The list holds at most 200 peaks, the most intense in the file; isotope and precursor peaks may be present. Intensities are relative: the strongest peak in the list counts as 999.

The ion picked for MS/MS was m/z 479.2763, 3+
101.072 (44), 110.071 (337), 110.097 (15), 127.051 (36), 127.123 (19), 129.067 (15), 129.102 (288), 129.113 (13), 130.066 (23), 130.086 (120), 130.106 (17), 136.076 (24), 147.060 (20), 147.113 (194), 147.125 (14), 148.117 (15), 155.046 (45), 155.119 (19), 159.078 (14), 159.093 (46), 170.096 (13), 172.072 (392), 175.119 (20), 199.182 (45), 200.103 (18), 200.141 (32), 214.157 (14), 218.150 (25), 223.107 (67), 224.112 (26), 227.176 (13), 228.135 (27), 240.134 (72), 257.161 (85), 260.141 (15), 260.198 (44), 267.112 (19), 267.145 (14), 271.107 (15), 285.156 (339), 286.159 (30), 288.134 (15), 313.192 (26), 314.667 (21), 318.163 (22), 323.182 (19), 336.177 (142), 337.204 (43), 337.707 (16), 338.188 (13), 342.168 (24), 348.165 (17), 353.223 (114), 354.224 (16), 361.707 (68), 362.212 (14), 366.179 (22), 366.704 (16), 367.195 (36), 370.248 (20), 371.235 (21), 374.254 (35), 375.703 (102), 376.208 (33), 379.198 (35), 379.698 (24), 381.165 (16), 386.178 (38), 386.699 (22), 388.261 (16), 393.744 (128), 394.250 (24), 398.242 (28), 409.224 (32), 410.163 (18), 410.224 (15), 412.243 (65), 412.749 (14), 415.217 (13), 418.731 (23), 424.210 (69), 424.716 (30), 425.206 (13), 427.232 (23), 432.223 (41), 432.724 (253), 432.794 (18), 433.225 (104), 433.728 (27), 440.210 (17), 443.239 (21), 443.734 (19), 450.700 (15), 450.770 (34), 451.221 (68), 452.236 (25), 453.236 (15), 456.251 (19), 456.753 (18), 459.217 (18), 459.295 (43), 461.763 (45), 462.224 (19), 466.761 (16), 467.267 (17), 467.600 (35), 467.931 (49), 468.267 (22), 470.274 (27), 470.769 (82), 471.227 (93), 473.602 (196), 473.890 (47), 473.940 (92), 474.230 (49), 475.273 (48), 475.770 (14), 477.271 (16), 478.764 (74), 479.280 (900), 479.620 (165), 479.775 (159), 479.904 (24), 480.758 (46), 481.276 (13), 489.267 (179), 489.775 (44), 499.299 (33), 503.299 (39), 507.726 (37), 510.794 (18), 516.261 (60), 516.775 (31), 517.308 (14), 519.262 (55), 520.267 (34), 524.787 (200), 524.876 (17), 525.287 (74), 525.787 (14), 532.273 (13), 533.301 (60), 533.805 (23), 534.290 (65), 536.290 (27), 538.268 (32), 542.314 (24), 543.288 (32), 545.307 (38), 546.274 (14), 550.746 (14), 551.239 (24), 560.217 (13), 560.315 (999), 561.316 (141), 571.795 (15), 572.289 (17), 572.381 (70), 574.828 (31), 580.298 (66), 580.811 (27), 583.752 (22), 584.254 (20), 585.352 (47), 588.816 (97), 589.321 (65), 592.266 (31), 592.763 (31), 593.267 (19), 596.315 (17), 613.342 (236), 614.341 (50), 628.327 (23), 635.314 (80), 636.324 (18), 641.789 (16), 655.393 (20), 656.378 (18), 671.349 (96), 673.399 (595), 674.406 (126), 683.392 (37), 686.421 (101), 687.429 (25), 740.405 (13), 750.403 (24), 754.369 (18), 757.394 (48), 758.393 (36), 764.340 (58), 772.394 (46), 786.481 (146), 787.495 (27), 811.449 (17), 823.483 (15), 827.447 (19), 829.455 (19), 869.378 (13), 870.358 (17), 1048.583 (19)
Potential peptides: {"RVGVSNHNLAQIK": 0.99}
Mods: none
Calculated mass: 1434.8055 Da
Precursor mass error: +1.1 ppm
Intensity explained: 37%
Cleavages seen: 8 of 12
From protein: Aldo/keto reductase (Amuc_1807, B2UN14)
Position in protein: 139-151
Neutral mass: 1434.807 Da
Order not fixed by the main ion series: R1-S5
Assignments: prec³⁺ at 479.280, immonium H at 110.071, y(1)-H2O at 129.102, b(8)²⁺ at 432.724, b(6) at 613.342, b(10)²⁺ at 524.787, prec-NH3³⁺ at 473.602, y(1) at 147.113, b(9)²⁺ at 489.267, y(1)-NH3 at 130.086, b(8)²⁺ iso1 at 433.225, b(7)²⁺ at 375.703, y(6) at 686.421, b(11)²⁺ at 588.816, prec-NH3³⁺ iso1 at 473.940, b(10)²⁺ iso1 at 525.287, y(5) at 572.381, b(8)-NH3²⁺ at 424.210, b(11)-NH3²⁺ at 580.298, y(7)²⁺ at 412.243, b(11)²⁺ iso1 at 589.321, b(6) iso1 at 614.341, a(6) at 585.352, y(2) at 260.198, immonium Q at 101.072, y(4) at 459.295, b(7)-NH3²⁺ at 367.195, b(7)²⁺ iso1 at 376.208, b(5) at 499.299, b(8)-NH3²⁺ iso1 at 424.716, b(8)²⁺ iso2 at 433.728, y(6) iso1 at 687.429, b(7) at 750.403, internal NLAQ at 427.232, y(3)-NH3 at 371.235, y(3)-H2O at 370.248, b(6)-NH3 at 596.315, y(3) at 388.261, b(7)-H2O²⁺ at 366.704, y(1) iso1 at 148.117, y(7) at 823.483, b(10)²⁺ iso2 at 525.787, a(1) at 129.113

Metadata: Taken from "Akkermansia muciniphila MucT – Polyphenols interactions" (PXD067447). The sample was prepared from Akkermansia muciniphila ATCC BAA-835. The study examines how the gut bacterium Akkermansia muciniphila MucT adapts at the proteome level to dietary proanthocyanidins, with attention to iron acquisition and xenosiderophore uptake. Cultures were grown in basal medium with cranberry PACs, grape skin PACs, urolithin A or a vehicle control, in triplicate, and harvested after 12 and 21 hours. Sample details: strain: MucT (ATCC BAA-835); material: cells; medium: basal medium; treatment: vehicle control; time: 21 h. The protein sample was treated with trypsin for digestion. The measurements used Orbitrap Exploris 480 as the mass spectrometer and HCD for fragmentation.